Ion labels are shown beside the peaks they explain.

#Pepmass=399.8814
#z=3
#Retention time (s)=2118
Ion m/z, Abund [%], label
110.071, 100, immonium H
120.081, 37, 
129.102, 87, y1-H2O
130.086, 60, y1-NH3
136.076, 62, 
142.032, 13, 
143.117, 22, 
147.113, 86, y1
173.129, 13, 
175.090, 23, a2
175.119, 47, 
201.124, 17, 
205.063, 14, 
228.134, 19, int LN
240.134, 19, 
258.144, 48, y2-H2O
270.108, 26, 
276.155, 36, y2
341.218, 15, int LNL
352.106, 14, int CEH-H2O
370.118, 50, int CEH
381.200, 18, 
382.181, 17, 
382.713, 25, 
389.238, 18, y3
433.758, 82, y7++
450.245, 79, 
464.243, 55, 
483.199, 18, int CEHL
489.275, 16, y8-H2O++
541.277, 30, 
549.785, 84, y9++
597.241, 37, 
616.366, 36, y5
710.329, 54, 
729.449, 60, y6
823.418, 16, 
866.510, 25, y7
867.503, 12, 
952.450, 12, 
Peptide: VCEHLNLLEK [firm, 99%]
Calculated monoisotopic mass: 1196.6223 Da | Matched intensity: 58% | Backbone bonds with an ion: 7 of 9 | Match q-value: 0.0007 | Stretches of unproven order: C2-E3, N6-L7

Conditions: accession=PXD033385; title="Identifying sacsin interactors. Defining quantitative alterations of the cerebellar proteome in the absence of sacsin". Organisms in this study: Homo sapiens and Mus musculus. Conditions of this sample: strain: C57BL/6; material: cerebellum; genotype: wild type; extract: whole tissue lysate (8 M urea); method: Orbitrap Exploris 480. enzyme=trypsin. The spectra were recorded with HCD fragmentation.